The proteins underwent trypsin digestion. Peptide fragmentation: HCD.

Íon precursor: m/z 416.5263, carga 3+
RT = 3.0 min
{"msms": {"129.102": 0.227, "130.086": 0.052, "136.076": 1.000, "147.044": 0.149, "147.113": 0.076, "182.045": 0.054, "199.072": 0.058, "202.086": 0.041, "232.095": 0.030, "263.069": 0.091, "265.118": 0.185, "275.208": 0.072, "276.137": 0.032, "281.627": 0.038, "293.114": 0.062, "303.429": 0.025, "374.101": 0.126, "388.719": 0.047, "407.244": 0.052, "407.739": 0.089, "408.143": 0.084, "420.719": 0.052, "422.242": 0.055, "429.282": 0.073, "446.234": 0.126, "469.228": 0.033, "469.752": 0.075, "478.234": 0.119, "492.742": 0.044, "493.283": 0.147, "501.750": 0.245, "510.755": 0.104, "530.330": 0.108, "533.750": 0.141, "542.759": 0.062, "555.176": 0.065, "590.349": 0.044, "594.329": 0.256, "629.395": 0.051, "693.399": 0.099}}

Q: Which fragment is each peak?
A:
y1-H2O+ 129.10
y1-NH3+ 130.09
imm(Y) 136.08
y1+ 147.11
int(DM[Oxidation]) 263.07
a2+ 265.12
y2+ 275.21
int(M[Oxidation]K) 276.14
b2+ 293.11
y7-CH4SO++ 388.72
b3+ 408.14
y7++ 420.72
y3+ 422.24
y4-CH4SO+ 429.28
y8-CH4SO++ 446.23
y8-H2O++ 469.23
y8++ 478.23
y4+ 493.28
y9-CH4SO++ 510.76
y5-CH4SO+ 530.33
y9-H2O++ 533.75
y9++ 542.76
b4+ 555.18
y5+ 594.33
y6-CH4SO+ 629.40
y6+ 693.40

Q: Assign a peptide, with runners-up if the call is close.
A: YEDM[Oxidation]VTAM[Oxidation]KK
Conf.: high
Other candidates: -

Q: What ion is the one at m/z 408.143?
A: For m/z 408.143, the assignment is b3+: the first 3 residues (YED), charge 1+.